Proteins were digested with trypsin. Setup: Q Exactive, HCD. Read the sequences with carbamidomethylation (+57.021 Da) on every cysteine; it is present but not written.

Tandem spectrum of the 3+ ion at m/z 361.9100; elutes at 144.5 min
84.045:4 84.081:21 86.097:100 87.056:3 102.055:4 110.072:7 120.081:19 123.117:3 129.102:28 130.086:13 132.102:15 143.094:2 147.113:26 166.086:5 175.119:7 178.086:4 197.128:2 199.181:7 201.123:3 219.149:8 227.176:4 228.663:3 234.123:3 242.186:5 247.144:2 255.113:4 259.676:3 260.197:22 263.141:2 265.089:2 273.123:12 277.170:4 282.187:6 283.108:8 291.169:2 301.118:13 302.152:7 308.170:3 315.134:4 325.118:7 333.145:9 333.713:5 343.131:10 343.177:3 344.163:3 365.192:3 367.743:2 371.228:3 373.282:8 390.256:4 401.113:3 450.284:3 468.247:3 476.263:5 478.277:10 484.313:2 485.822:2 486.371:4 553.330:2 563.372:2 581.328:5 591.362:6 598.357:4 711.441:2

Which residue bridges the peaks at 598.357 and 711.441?
The distance between the peaks is 113.084, which fits the residue mass of leucine or isoleucine (L/I), 113.084.

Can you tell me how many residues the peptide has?
A total of 9 residues.

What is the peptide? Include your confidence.
LKELNLILK, 99%

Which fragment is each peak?
| m/z | ion |
|---|---|
| 147.11 | y1 +K |
| 260.20 | y2 +L |
| 373.28 | y3 +I |
| 485.82 | y8 2+ |
| 242.19 | b2 +LK |
| 371.23 | b3 +E |
| 484.31 | b4 +L |
| 598.36 | b5 +N |
| 711.44 | b6 +L |
| 129.10 | y1-H2O |
| 130.09 | y1-NH3 |
| 581.33 | b5-NH3 |
| 291.17 | b5-NH3 2+ |
| 84.05 | Imm-E-H2O |
| 84.08 | Imm-K-NH3 |
| 86.10 | Imm-L/I |
| 87.06 | Imm-N |
| 102.06 | Imm-E |

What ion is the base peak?
The ion Imm-L/I accounts for m/z 86.097: the immonium ion of leucine or isoleucine.

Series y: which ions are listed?
y1, y2, y3 and y8.